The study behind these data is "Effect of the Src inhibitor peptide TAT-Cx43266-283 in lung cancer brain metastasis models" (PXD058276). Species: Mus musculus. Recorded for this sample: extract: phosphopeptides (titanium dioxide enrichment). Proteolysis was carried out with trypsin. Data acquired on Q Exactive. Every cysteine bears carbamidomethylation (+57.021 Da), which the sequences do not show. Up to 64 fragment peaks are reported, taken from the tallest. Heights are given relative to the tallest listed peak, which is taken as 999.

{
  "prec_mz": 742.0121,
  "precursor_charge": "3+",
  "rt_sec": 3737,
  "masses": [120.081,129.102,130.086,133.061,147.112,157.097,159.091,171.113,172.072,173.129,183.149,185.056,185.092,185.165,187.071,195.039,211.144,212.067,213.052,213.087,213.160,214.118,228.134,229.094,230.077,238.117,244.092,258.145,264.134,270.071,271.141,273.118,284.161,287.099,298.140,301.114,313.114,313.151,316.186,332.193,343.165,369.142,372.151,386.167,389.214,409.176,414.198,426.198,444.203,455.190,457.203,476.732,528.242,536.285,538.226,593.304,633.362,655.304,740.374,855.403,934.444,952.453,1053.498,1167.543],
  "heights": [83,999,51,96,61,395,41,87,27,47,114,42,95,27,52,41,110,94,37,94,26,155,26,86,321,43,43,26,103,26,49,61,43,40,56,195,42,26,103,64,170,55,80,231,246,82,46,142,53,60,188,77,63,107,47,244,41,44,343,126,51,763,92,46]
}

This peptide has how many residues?
It has 22 residues.

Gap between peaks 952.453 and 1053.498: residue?
Observed difference: 101.045. Matching residue: threonine (T). Residue mass: 101.048.

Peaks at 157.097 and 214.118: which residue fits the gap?
The residue mass of glycine (G) is 57.021, which matches the gap of 57.021.

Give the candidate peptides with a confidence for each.
(carb)-IGGDAATTVNNNTPDFGFGGQK
Probability correct: 90%

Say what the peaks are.
147.112 (y1 +K), 332.193 (y3 +GQ), 389.214 (y4 +G), 536.285 (y5 +F), 593.304 (y6 +G), 740.374 (y7 +F), 855.403 (y8 +D), 952.453 (y9 +P), 476.732 (y9^2), 1053.498 (y10 +T), 1167.543 (y11 +N), 157.097 (b1 +(carb)-I), 214.118 (b2 +G), 271.141 (b3 +G), 386.167 (b4 +D), 457.203 (b5 +A), 528.242 (b6 +A), 130.086 (y1-NH3), 258.145 (y2-NH3), 934.444 (y9-H2O), 129.102 (a1), 185.092 (int PD-CO), 187.071 (int DA), 213.087 (int PD), 229.094 (int NN), 230.077 (int GGD), 244.092 (int GDA), 301.114 (int GGDA), 313.151 (int NTP), 120.081 (imm F)

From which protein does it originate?
Far upstream element-binding protein 2 (Khsrp, Q3U0V1), residues 89 to 110.

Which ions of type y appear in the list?
y1, y3, y4, y5, y6, y7, y8, y9, y10 and y11.